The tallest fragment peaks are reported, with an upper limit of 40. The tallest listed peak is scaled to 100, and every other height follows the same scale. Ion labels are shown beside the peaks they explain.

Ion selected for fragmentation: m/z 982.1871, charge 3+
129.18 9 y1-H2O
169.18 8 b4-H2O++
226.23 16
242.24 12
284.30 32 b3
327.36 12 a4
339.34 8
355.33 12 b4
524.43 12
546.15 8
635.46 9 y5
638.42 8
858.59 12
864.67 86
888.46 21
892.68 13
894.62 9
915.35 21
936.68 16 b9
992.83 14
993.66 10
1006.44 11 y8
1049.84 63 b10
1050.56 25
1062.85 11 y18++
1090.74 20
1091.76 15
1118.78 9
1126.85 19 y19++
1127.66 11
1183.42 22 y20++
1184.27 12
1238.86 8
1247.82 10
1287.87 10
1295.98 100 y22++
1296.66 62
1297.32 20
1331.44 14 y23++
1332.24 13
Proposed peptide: LGIAPQIQDLLGKVDFTEEEISNMRK
How sure: fairly high
Also possible: none in contention
PTMs: none
Theoretical neutral mass: 2943.5376 Da
Organism: Homo sapiens
Observed mass: 2943.539 Da

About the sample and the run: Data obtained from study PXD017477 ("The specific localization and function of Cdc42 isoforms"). The sample is from Homo sapiens. Conditions of this sample: strain: HEK; material: cell lysate; extract: GFP-Trap immunoprecipitation, on-bead trypsin/LysC digest; time: 2 days after transfection. Protein cleavage by trypsin. The spectra come from Orbitrap Fusion, and fragmentation was by HCD. The fragment scans are low resolution (about ±0.5 m/z).